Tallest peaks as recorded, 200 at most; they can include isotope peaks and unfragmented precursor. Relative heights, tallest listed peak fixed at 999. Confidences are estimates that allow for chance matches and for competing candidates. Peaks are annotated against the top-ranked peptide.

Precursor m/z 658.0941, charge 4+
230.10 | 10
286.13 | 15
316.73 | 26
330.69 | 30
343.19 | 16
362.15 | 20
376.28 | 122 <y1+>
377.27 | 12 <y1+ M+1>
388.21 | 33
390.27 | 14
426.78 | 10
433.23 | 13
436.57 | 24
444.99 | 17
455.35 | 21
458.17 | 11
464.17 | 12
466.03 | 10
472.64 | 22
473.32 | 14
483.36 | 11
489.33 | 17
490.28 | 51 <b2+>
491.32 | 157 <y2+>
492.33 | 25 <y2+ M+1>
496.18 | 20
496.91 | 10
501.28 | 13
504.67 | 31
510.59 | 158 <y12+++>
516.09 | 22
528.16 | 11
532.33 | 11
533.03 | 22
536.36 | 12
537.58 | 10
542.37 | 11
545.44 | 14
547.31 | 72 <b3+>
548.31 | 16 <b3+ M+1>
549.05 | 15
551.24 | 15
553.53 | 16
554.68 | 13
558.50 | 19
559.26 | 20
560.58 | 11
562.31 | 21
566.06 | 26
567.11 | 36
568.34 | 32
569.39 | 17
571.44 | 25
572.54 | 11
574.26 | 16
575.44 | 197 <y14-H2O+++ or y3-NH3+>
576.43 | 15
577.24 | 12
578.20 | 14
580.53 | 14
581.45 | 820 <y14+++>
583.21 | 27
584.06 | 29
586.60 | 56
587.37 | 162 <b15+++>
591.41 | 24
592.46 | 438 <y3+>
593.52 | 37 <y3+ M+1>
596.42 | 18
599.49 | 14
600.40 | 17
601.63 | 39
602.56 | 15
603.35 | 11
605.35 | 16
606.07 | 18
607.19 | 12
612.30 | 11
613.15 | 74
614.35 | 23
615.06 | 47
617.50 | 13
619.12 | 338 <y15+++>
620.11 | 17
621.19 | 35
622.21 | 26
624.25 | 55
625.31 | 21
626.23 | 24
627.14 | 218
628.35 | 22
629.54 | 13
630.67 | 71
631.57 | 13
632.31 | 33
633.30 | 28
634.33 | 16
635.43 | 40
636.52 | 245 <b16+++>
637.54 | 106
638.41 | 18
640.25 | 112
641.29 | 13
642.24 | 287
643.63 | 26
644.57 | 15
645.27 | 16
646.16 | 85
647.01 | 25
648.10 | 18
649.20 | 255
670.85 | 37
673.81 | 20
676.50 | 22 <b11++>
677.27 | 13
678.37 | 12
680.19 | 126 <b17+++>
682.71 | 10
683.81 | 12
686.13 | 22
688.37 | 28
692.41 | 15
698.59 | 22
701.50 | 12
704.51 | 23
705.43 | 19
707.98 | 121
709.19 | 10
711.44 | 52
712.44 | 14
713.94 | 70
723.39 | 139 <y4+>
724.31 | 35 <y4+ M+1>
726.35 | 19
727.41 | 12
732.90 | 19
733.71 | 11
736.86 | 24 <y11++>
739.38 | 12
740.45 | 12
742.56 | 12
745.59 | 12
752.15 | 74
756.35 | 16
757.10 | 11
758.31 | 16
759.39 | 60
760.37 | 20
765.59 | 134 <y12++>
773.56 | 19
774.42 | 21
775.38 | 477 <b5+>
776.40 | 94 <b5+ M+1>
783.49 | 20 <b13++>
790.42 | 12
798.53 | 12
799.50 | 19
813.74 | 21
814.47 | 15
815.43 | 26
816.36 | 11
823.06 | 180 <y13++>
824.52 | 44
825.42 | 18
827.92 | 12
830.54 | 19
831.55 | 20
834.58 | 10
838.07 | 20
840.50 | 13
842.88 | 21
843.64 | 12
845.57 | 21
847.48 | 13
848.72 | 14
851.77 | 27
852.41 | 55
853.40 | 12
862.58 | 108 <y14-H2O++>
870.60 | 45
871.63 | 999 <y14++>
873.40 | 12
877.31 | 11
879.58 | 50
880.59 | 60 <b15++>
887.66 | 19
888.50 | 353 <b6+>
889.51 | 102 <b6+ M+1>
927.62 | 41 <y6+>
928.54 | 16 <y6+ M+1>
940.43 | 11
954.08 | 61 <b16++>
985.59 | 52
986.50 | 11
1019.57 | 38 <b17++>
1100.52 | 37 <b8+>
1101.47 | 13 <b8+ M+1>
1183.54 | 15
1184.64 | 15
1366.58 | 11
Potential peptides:
1. (tmt)-IM(ox)GLDLPDGGHLTHGFMTDK(tmt): 0.99
Molecular formula: C110[13C]8H187N27[15N]2O34S2; Error: +1.0 ppm; Backbone bonds with an ion: 15 of 19; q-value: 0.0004; Protein: Serine hydroxymethyltransferase, cytosolic (SHMT1, P34896); Neutral mass: 2628.347 Da; Order not shown by the fragments: I1-M2, L4-D5, G10-H11, L12-T13

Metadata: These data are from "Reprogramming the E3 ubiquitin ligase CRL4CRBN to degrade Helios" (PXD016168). Sample organism: Homo sapiens. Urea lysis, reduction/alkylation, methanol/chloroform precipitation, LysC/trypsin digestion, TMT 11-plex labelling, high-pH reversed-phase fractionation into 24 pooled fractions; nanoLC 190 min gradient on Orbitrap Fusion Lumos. Experimental condition: run type: fraction series; strain: Jurkat; material: cells; health: T-cell acute lymphoblastic leukemia cell line; time: 4 hours; tmt channels: vehicle (DMSO) x3, ALV1 1 µM, ALV2 1 µM; fraction: 2. Cleaved with trypsin. Mass spectrometer: Orbitrap Fusion Lumos. Fragmentation method: CID. Fragment masses are of low resolution, good to about 0.5 m/z.